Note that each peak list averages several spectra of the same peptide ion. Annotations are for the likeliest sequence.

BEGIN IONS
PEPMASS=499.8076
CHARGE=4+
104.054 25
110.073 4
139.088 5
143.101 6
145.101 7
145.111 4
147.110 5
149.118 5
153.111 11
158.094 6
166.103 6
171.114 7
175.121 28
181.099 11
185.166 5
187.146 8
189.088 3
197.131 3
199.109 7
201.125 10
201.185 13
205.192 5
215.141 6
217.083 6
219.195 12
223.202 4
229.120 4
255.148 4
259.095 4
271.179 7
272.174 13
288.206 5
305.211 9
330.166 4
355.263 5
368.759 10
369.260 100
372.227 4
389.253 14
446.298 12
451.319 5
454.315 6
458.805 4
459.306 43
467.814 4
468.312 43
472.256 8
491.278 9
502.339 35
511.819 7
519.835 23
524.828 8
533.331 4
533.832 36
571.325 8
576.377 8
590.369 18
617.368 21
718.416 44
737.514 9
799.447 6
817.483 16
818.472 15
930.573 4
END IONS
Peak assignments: 175.121 y(1) +R, 288.206 y(2) +L, 389.253 y(3) +T, 502.339 y(4) +L, 617.368 y(5) +D, 718.416 y(6) +T, 817.483 y(7) +V, 930.573 y(8) +L, 737.514 b(1) +[iTRAQ8plex]-K[iTRAQ8plex], 369.260 b(1)^2, 468.312 b(3)^2 +PT, 533.832 b(4)^2 +M, 590.369 b(5)^2 +L, 158.094 y(1)-NH3, 271.179 y(2)-NH3, 372.227 y(3)-NH3, 459.306 b(3)-H2O^2, 524.828 b(4)-H2O^2, 171.114 internal-PT-CO, 181.099 internal-PT-H2O, 187.146 internal-LT-CO, 189.088 internal-TD-CO, 197.131 internal-LT-H2O, 199.109 internal-PT, 201.125 internal-VT, 215.141 internal-LT, 217.083 internal-TD, 229.120 internal-DL, 330.166 internal-TDL, 104.054 immonium M, 305.211 whole tag
ID: [iTRAQ8plex]-K[iTRAQ8plex]PTMLVTDLTLR
Reliability: 99%
Alternative assignments: -
Chemical formula: C75[13C]14H158N22[15N]2O24S
Intensity explained: 69%
From protein: Catalase-peroxidase (katG, P13029)
Taxon: Escherichia coli
Order not shown by the fragments: P2-T3

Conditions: The specimen is from Escherichia coli. The peptide ions were fragmented by HCD.